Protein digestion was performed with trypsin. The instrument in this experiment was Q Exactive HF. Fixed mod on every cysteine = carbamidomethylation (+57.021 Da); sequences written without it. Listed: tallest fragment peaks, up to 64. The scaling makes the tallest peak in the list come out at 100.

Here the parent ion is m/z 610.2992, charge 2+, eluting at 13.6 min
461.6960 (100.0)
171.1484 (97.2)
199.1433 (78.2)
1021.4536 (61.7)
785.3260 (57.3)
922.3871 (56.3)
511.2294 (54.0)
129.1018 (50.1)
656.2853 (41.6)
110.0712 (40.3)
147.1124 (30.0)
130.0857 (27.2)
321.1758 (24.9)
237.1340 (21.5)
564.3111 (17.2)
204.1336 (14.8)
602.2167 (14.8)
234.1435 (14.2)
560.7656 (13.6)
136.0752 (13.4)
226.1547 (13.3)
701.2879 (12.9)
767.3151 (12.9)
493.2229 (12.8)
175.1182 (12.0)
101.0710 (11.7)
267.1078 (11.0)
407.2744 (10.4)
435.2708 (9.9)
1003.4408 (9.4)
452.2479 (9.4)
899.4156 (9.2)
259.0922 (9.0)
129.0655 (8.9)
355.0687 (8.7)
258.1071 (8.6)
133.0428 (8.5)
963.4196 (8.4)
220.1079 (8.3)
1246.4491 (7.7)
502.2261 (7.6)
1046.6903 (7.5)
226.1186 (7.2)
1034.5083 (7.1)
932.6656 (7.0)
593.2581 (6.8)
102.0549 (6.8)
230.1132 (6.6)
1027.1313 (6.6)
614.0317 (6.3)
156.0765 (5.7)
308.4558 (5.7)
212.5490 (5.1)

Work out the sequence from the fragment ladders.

Precursor m/z = 610.2992, charge = 2+, neutral mass = 1218.584 Da.

y series, C-terminal residue first, counted from water plus a proton (19.018):
y1 147.1124: +128.0946 = K
y2 234.1435: +87.0311 = S
y3 321.1758: +87.0323 = S
y5 493.2229: +172.0471 = maybe D + G; order not shown
y6 656.2853: +163.0624 = Y
y7 785.3260: +129.0407 = E
y8 922.3871: +137.0611 = H
y9 1021.4536: +99.0665 = V
From the last y ion to the intact peptide (MH+): 198.14 = tentatively V + V

b ladder from the N-terminus, baseline proton = 1.007:
b2 199.1433: +198.1360 = tentatively V + V
b4 435.2708: +236.1275 = maybe H + V; order not shown
b5 564.3111: +129.0403 = E
b(n) 899.4156: +335.1045 = residues not identified by this step
From the last b ion up to MH+ less water: 302.16 = residues not identified by this step

These singly charged ions give only part of the sequence: [gap 198.1360]VHEY[gap 172.0471]SSK.

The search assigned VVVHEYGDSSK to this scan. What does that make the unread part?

- VV: calculated 198.137, observed 198.1360
- GD: calculated 172.048, observed 172.0471
Calculated mass 1218.588 Da; observed 1218.584 Da.

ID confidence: firm
Interpreted peaks:
y(8) 2+	461.6960
a(2)	171.1484
b(2)	199.1433
y(9)	1021.4536
y(7)	785.3260
y(8)	922.3871
y(9) 2+	511.2294
y(1)-H2O	129.1018
y(6)	656.2853
immonium H	110.0712
y(1)	147.1124
y(1)-NH3	130.0857
y(3)	321.1758
internal VH	237.1340
b(5)	564.3111
y(2)	234.1435
y(10) 2+	560.7656
immonium Y	136.0752
y(7)-H2O	767.3151
y(5)	493.2229
internal HE	267.1078
a(4)	407.2744
b(4)	435.2708
y(9)-H2O	1003.4408
b(8)	899.4156
y(9)-H2O 2+	502.2261
immonium E	102.0549